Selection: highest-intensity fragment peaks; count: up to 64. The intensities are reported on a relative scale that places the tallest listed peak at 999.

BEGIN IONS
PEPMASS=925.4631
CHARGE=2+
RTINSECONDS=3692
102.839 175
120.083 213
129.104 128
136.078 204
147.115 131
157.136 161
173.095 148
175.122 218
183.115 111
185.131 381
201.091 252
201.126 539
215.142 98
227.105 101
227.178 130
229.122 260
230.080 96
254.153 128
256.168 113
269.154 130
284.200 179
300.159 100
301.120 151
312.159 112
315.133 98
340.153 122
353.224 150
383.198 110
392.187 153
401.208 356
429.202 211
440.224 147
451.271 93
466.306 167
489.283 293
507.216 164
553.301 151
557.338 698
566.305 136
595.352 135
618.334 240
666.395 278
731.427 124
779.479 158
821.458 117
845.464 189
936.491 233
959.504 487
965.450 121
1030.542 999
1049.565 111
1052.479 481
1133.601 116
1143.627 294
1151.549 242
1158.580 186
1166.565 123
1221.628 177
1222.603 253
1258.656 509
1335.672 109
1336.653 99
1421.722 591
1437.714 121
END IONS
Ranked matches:
#1 AEN(deam)LYDIANNLESNLR (leaning)
Labelled peaks: imm Y (136.078); a2 (173.095); y1 (175.122); b2 (201.091); int DIA (300.159); int N(deam)LY (392.187); a4 (401.208); b4 (429.202); y4 (489.283); int N(deam)LYD (507.216); y5 (618.334); y7 (845.464); y8 (959.504); y9 (1030.542); y10 (1143.627); y11 (1258.656); y12 (1421.722)

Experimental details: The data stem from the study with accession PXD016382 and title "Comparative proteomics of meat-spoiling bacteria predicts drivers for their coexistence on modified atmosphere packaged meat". Digestion protease: trypsin. Fragmentation was carried out by HCD, with Q Exactive HF-X as the instrument.